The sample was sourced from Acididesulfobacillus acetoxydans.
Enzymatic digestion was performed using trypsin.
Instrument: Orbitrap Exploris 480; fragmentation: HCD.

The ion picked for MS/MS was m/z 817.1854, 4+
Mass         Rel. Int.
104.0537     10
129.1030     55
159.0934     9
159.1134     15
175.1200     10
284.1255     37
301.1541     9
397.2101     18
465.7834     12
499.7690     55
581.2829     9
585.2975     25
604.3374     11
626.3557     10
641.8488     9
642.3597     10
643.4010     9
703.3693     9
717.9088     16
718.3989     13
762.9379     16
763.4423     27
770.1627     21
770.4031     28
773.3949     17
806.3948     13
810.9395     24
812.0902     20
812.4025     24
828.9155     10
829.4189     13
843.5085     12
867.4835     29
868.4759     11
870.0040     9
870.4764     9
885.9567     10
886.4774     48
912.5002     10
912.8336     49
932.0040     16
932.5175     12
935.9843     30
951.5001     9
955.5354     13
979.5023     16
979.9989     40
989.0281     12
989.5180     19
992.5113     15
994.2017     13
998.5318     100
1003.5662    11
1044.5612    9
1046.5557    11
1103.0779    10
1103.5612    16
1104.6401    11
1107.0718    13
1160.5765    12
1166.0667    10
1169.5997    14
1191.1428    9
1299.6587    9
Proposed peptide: M[+15.9949]ISKAPEIPADIITLDLEDSVPPAEKETAR
Estimated confidence: 90%
Modifications: oxidation on M1
Formula: C142H237N35O50S
Calculated monoisotopic mass: 3264.6799 Da
Share of listed intensity explained: 37%
Fragment annotation:
immonium M 104.05
y1 175.12
PAD internal 284.13
IPAD internal 397.21
y9++ 499.77
b11++ 585.30
y5 604.34
b12++ 641.85
b7 773.39
y15++ 828.92
y15++ isotope 829.42
b8-H2O 868.48
b8 886.48
y17++ 935.98
y18++ 992.51
y9 998.53
b11 1169.60
y12 1299.66